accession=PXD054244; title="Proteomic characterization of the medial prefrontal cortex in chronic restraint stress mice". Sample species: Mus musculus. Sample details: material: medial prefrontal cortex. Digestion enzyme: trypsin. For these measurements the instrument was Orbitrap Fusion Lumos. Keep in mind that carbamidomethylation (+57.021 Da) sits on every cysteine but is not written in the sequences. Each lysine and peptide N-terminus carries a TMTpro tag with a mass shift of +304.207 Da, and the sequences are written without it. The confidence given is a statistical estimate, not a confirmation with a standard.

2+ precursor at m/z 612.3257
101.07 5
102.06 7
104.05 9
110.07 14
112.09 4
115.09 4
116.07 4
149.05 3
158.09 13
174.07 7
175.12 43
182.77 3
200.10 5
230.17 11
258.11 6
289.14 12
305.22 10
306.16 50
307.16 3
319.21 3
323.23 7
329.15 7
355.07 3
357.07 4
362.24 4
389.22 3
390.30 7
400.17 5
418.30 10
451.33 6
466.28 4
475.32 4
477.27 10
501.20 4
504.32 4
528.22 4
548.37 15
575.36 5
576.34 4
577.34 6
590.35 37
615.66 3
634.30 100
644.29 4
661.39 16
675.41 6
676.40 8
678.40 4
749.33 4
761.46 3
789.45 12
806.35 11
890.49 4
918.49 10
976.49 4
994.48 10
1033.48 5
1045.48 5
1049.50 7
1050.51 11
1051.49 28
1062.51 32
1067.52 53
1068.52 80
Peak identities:
- y1 +R, 175.12
- y2 +M, 306.16
- y5 +AQE, 634.30
- y6 +D, 749.33
- y7 +G, 806.35
- b1 +L, 418.30
- b2 +G, 475.32
- b3 +D, 590.35
- b4 +A, 661.39
- b5 +Q, 789.45
- b6 +E, 918.49
- y1-NH3, 158.09
- y2-NH3, 289.14
- a1, 390.30
- internal AQ, 200.10
- internal QE, 258.11
- internal AQE, 329.15
- Q immonium, 101.07
- E immonium, 102.06
- M immonium, 104.05
- R-NH3 immonium, 112.09
- tag ion, 305.22
Best match: LGDAQEMR, 99%
Formula: C44[13C]7H87N13[15N]2O17S
Precursor error: +5.5 ppm
Intensity explained: 48%
Bonds covered: 7 of 7
Residues whose order the peaks leave open: none